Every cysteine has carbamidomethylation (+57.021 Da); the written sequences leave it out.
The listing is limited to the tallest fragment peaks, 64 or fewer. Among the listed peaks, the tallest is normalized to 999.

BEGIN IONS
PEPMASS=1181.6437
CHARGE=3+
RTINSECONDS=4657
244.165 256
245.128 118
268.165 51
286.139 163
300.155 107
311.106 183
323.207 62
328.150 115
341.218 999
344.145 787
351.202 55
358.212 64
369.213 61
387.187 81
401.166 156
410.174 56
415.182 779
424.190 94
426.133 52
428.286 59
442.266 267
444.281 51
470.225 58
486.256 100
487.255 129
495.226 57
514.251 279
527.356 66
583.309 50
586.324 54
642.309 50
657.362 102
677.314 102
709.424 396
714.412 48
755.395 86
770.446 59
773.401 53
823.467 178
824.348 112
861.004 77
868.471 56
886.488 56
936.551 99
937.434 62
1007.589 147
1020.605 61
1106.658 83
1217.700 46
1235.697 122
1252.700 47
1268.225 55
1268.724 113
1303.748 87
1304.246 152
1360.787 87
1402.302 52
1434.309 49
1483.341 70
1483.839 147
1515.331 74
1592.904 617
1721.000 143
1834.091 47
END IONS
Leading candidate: DIDAVYM[Oxidation]IATSGELTLLKPFIEVAINPGITPPK
How sure: confident, 99%
Other contenders: none in contention
Modified residues: oxidation on M7
Bond coverage: 20 of 32
Observed mass: 3541.909 Da
Order not fixed by the main ion series: D1-D3, S11-L16, P19-I21, P27-I29, P32-K33
Fragment annotation: 244.165: y2 | 245.128: int. PF | 268.165: int. PGI | 286.139: int. DAV | 300.155: int. IDA | 311.106: int. YM[Oxidation] | 323.207: y3-H2O | 341.218: y3 | 344.145: b3 | 358.212: int. PFI | 369.213: int. PGIT | 387.187: a4 | 410.174: int. VYM[Oxidation] | 415.182: b4 | 424.190: int. YM[Oxidation]I | 442.266: y4 | 486.256: a5 | 487.255: int. PFIE | 495.226: int. YM[Oxidation]IA | 514.251: b5 | 586.324: int. PFIEV | 657.362: int. PFIEVA | 677.314: b6 | 709.424: y7 | 823.467: y8 | 824.348: b7 | 861.004: y16^2 | 936.551: y9 | 937.434: b8 | 1007.589: y10 | 1106.658: y11 | 1217.700: y23^2 | 1235.697: y12 | 1268.225: y24^2 | 1268.724: y24^2 iso1 | 1303.748: y25^2 | 1304.246: y25^2 iso1 | 1483.341: y28-CH4SO^2 | 1483.839: y28-CH4SO^2 iso1 | 1515.331: y28^2 | 1592.904: y15 | 1721.000: y16 | 1834.091: y17

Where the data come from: Source organism: Aliivibrio salmonicida LFI1238. Experimental condition: strain: LFI1238; medium: minimal medium with 1% beta-chitin as sole carbon source; time: mid-exponential phase. The digesting enzyme was trypsin. Fragmentation: HCD; instrument: Q Exactive.